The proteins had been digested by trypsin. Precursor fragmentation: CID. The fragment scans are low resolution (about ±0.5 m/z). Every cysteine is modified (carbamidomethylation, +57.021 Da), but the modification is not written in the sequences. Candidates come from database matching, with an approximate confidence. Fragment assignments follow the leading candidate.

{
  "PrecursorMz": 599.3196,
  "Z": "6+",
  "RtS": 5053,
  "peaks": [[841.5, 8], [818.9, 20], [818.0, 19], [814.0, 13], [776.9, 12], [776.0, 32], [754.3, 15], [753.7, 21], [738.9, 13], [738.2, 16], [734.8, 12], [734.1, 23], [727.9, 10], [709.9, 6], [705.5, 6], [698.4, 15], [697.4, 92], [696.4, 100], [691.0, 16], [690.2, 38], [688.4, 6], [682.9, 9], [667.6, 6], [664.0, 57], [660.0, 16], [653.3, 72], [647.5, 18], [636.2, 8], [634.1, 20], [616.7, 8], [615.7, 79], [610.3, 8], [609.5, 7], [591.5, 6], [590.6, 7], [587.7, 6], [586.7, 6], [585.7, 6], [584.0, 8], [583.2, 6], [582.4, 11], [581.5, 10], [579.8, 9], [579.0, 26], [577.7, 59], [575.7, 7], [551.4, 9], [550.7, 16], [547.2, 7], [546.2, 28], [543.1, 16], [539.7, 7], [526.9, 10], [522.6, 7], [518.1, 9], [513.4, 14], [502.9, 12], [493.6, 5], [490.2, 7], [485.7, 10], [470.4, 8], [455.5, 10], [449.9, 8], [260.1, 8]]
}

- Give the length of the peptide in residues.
  Residue count: 31.

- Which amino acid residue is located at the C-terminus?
  Lysine, K.

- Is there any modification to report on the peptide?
  No.

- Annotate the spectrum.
  y2 +LK	260.1
y8^2	470.4
y9^2 +L	526.9
y11^2 +LT	634.1
y17^3	653.3
y18^3 +E	696.4
y19^3 +L	734.1
b14^2	818.0
b20^3	776.0
y16^3 or b11^2	615.7

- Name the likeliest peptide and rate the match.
  #1 ALHYGRECANGYLELLDHVLLTLQKPNPDLK (99%)

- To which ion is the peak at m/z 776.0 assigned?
  The peak at m/z 776.0 is assigned to b20^3, which represents the first 20 residues (ALHYGRECANGYLELLDHVL), charge 3+.

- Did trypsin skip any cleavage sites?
  1; cleavage was missed after R6.